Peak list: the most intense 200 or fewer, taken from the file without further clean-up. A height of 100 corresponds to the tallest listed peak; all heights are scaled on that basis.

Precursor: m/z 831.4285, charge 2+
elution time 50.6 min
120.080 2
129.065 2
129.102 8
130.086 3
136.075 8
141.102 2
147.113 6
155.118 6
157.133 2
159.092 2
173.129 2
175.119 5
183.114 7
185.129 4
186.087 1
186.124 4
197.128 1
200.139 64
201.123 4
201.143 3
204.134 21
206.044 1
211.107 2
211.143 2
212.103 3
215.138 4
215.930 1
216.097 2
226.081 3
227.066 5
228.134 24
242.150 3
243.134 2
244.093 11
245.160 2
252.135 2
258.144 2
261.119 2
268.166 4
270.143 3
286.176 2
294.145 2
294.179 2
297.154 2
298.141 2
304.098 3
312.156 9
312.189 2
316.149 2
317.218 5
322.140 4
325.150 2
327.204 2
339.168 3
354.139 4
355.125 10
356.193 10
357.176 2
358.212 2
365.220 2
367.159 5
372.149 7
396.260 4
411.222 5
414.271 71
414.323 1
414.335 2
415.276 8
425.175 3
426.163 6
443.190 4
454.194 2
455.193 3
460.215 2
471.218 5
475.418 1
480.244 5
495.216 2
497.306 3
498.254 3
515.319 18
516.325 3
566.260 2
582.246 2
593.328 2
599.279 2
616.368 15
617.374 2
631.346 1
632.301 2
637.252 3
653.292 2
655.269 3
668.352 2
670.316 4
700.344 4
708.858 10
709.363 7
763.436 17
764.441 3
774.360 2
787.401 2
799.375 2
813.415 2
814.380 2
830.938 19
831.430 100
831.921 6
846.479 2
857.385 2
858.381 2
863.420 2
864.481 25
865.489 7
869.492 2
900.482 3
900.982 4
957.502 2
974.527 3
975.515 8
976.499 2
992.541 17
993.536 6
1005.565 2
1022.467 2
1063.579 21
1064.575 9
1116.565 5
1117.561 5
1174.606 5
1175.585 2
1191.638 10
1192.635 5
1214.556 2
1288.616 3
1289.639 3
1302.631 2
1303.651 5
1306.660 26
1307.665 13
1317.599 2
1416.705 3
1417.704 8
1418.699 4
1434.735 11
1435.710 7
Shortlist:
#1 NIQDQAQTFTTPLGK, 0.99
Molecular formula: C72H116N20O25 | Monoisotopic mass: 1660.8420 Da | Matched intensity: 71% | Backbone bonds with an ion: 13 of 14 | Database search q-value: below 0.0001 | Neutral mass: 1660.842 Da
Fragment assignments:
| m/z | ion |
|---|---|
| 147.113 | y1 +K |
| 204.134 | y2 +G |
| 317.218 | y3 +L |
| 414.271 | y4 +P |
| 515.319 | y5 +T |
| 616.368 | y6 +T |
| 763.436 | y7 +F |
| 864.481 | y8 +T |
| 992.541 | y9 +Q |
| 1063.579 | y10 +A |
| 1191.638 | y11 +Q |
| 1306.660 | y12 +D |
| 1434.735 | y13 +Q |
| 228.134 | b2 +NI |
| 356.193 | b3 +Q |
| 471.218 | b4 +D |
| 599.279 | b5 +Q |
| 670.316 | b6 +A |
| 129.102 | y1-H2O |
| 130.086 | y1-NH3 |
| 186.124 | y2-H2O |
| 396.260 | y4-H2O |
| 497.306 | y5-H2O |
| 846.479 | y8-H2O |
| 974.527 | y9-H2O |
| 975.515 | y9-NH3 |
| 1174.606 | y11-NH3 |
| 1289.639 | y12-NH3 |
| 1416.705 | y13-H2O |
| 1417.704 | y13-NH3 |
| 708.858 | y13-H2O++ |
| 211.107 | b2-NH3 |
| 339.168 | b3-NH3 |
| 454.194 | b4-NH3 |
| 653.292 | b6-NH3 |
| 200.139 | a2 |
| 831.430 | prec++ |
| 211.143 | int. PL |
| 216.097 | int. QD-CO |
| 242.150 | int. IQ |
| 244.093 | int. QD |
| 268.166 | int. PLG |
| 294.179 | int. TPL-H2O |
| 312.189 | int. TPL |
| 357.176 | int. IQD |
| 372.149 | int. QDQ |
| 443.190 | int. QDQA |
| 120.080 | immonium F |
| 201.143 | a2 isotope |
| 415.276 | y4 isotope |
| 516.325 | y5 isotope |
| 617.374 | y6 isotope |
| 709.363 | y13-H2O++ isotope |
| 764.441 | y7 isotope |
| 865.489 | y8 isotope |
| 993.536 | y9 isotope |
| 1064.575 | y10 isotope |
| 1192.635 | y11 isotope |
| 1307.665 | y12 isotope |
| 1418.699 | y13-NH3 isotope |

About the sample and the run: The sample was prepared from Maribacter sp. MAR_2009_72. Recorded for this sample: strain: MAR_2009_72 (DSM 29384); material: cells; medium: HaHa_100V with 0.3 g/L casamino acids; treatment: galactose; dose: 2 g/L; time: harvest at OD600 0.25. The peptides come from proteins digested with trypsin. Instrument: Q Exactive HF (fragmentation by HCD).